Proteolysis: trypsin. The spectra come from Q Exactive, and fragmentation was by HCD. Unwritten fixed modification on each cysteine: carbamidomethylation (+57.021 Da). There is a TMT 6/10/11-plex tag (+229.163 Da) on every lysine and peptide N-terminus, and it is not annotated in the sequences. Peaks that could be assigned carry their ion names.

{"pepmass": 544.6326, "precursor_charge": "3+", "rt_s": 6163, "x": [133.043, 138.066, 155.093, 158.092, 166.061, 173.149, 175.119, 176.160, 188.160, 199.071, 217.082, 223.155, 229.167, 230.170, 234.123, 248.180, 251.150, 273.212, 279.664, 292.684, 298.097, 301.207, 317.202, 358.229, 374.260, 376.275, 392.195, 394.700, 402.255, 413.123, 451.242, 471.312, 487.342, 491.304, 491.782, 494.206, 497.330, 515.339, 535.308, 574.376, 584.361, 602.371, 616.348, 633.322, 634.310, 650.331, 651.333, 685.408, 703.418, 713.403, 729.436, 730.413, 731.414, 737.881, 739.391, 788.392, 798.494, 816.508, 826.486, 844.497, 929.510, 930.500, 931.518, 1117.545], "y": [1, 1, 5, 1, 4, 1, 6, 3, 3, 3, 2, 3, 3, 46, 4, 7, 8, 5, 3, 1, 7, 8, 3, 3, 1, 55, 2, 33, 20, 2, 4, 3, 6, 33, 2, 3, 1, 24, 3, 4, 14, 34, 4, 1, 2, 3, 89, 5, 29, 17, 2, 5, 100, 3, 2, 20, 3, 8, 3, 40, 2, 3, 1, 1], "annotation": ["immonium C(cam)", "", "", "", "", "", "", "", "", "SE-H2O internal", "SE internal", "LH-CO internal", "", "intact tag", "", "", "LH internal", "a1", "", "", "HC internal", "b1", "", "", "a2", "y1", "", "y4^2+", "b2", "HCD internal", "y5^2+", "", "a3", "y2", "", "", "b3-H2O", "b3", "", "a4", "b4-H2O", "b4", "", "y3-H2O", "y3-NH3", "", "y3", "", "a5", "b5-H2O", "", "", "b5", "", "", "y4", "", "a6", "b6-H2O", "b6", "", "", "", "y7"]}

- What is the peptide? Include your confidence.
  - ATLSELHCDK, 0.99

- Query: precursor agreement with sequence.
  The calculated value is m/z 544.6324, and the resulting error is +0.3 ppm.

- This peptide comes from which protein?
  Hemoglobin subunit beta (HBB, P68871), residues 87 to 96.

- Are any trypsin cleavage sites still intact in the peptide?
  The peptide contains none.

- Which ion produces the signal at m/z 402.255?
  It is b2 at m/z 402.255: the first 2 residues (AT), charge 1+.